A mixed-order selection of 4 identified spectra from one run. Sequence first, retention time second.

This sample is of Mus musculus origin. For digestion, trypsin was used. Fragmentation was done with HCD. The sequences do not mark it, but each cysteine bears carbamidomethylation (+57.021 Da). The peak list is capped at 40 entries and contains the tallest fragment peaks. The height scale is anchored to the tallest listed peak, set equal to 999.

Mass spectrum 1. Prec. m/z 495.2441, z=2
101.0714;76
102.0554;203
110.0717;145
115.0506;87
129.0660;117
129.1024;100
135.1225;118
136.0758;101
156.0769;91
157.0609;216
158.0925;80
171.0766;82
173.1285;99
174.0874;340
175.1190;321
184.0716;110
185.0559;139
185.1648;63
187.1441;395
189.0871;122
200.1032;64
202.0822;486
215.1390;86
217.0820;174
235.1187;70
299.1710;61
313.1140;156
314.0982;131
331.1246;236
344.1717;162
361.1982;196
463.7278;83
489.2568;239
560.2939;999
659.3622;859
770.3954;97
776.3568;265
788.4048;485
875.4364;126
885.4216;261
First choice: NSEVAQWR
Probability correct: 99%
Peak labels: y4 at 560.29 | y5 at 659.36 | b2 at 202.08 | y6 at 788.40 | a2 at 174.09 | y1 at 175.12 | y3 at 489.26 | b3 at 331.12 | Imm-E at 102.06 | y2 at 361.20 | internal SE at 217.08 | y2-17 at 344.17 | b3-18 at 313.11 | b2-17 at 185.06 | b3-17 at 314.10 | y7 at 875.44 | internal SE-28 at 189.09 | b2-18 at 184.07 | y6-18 at 770.40 | y1-17 at 158.09 | Imm-Q at 101.07 | internal AQ at 200.10 | internal VAQ at 299.17
Eluted at 30.1 min

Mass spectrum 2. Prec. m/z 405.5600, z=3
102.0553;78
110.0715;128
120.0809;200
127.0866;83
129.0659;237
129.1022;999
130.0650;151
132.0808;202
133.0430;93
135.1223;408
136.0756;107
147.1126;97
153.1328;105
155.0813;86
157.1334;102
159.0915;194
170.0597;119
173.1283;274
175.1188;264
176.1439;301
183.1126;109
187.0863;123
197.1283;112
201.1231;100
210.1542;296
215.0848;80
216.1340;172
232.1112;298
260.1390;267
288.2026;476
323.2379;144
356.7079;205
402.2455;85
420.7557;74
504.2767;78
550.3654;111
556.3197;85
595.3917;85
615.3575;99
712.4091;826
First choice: TWSKPNVNLR
Probability correct: 99%
Peak labels: y6 at 712.41 | y2 at 288.20 | a2 at 260.14 | y1 at 175.12 | y6^2+ at 356.71 | Imm-W at 159.09 | y5 at 615.36 | y3 at 402.25 | y7^2+ at 420.76
Eluted at 32.0 min

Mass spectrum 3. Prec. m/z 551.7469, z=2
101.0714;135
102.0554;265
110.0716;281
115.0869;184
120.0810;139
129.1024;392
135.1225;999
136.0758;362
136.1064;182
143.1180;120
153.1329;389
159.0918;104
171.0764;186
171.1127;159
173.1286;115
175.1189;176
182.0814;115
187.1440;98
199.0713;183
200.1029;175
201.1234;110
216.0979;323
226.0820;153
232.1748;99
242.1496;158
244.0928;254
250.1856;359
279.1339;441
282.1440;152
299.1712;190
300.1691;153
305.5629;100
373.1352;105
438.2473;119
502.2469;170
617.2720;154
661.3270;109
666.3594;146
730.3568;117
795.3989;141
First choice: NEELDAMM(+15.99)K(+6.02)
Probability correct: 90%
Alternative assignments: NEELDAM(+15.99)MK(+6.02) [5%]
The site of the modification is ambiguous.
Peak labels, taking the likeliest candidate: y1-18 at 135.12 | y1 at 153.13 | a2 at 216.10 | Imm-E at 102.06 | b2 at 244.09 | y1-17 at 136.11 | y4 at 502.25 | y5 at 617.27 | y2 at 300.17 | b2-18 at 226.08 | y6-64 at 666.36 | y7-64 at 795.40 | y4-64 at 438.25 | y6 at 730.36 | b3 at 373.14
Eluted at 30.5 min

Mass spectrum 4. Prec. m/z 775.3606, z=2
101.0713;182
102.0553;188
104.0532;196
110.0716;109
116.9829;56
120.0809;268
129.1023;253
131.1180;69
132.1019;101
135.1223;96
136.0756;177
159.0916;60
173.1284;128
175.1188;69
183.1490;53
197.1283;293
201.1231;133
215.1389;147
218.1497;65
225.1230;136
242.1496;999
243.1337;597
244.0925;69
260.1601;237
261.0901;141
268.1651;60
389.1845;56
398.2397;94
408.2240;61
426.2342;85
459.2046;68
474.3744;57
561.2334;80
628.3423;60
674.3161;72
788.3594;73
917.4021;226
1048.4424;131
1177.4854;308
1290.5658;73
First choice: KMEGDLNEMEIQL
Probability correct: 90%
Peak labels: y2-18 at 242.15 | y2-17 at 243.13 | b10 at 1177.49 | y2 at 260.16 | b8 at 917.40 | Imm-M at 104.05 | Imm-E at 102.06 | Imm-Q at 101.07 | b9 at 1048.44 | y1 at 132.10 | b5 at 561.23 | b7 at 788.36 | b11 at 1290.57 | b6 at 674.32 | b8^2+ at 459.20 | b3 at 389.18
Eluted at 54.3 min